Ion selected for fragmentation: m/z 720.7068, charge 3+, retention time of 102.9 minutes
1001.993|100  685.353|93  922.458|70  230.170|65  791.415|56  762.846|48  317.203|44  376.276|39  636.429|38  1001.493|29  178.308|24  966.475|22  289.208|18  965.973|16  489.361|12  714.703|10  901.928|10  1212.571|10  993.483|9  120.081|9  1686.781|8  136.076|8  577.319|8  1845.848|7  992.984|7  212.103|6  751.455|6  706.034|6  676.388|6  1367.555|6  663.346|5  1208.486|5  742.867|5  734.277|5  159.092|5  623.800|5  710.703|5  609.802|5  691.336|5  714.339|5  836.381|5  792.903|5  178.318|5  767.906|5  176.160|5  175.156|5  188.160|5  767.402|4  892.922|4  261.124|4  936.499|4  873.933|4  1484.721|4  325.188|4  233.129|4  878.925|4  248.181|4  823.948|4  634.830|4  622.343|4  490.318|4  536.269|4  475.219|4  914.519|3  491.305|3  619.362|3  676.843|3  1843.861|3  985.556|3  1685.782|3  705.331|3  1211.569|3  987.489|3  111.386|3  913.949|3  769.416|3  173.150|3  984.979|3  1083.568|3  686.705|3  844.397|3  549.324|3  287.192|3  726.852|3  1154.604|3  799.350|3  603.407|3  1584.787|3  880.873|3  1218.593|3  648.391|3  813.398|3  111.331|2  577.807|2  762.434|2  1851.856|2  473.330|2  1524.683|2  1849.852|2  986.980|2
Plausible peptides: {"(tmt)-SPYVDTNAFYDFLK(tmt) + a sodium ion in place of a proton (+21.982 Da) (site open)": "strong, 90%"}
Peak identities: 120.081 immonium F; 136.076 immonium Y; 230.170 intact tag; 233.129 PY-CO internal; 261.124 PY internal; 289.208 a_1; 317.203 b_1; 376.276 y_1; 475.219 PYVD internal; 489.361 y_2; 549.324 a_3; 577.319 b_3; 577.807 y_7++; 634.830 y_8++; 636.429 y_3; 648.391 a_4; 676.388 b_4; 676.843 y_9-NH3++; 685.353 y_9++; 714.703 prec-H2O+++; 742.867 y_10++; 791.415 b_5; 873.933 y_12++; 913.949 y_13-NH3++; 922.458 y_13++; 936.499 y_5; 1083.568 y_6; 1154.604 y_7; 1484.721 y_10; 1524.683 b_11

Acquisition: Sample species: Arabidopsis thaliana. Recorded for this sample: strain: Col-4; material: seedlings; genotype: wild type; medium: half-strength Murashige and Skoog, 1% sucrose, agar; fraction: 5. The proteins were cleaved with trypsin. Instrument and fragmentation method: Orbitrap Fusion Lumos, HCD.